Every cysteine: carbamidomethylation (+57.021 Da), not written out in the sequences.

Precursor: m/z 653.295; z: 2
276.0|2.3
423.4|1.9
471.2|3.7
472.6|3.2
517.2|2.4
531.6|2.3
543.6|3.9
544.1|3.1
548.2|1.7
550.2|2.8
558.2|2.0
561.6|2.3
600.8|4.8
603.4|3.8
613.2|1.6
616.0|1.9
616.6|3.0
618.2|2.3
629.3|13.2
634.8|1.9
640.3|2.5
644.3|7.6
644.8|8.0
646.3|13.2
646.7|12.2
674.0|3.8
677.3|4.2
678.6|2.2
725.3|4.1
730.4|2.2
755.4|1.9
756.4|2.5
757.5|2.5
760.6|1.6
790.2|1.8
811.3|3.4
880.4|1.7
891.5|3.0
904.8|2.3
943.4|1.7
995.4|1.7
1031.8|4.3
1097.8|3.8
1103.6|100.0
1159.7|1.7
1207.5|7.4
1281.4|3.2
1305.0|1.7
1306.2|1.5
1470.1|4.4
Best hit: SDPDTIQWSEK 0.99
Modified residues: none
Elemental formula: C56H84N14O22
Theoretical neutral mass: 1304.5885 Da
Backbone bonds with an ion: 5 of 10
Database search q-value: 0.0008
Observed mass: 1304.575 Da
Order not shown by the fragments: S1-D2, P3-D4, T5-I6, Q7-W8, E10-K11
Peak assignments:
* 276.0 = y2
* 600.8 = y10-H2O++
* 629.3 = b6
* 644.3 = p-H2O++
* 677.3 = y5
* 891.5 = y7
* 943.4 = b8
* 1103.6 = y9

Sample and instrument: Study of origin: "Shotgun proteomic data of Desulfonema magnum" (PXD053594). This one is from Desulfonema magnum str. Montpellier. Conditions of this sample: material: cells; medium: butyrate; extract: whole-cell lysate, in-solution tryptic digest (shotgun). The proteins had been digested by trypsin. The measurements were made on Bruker Daltonics amaZon series. Fragment masses are of low resolution, good to about 0.5 m/z.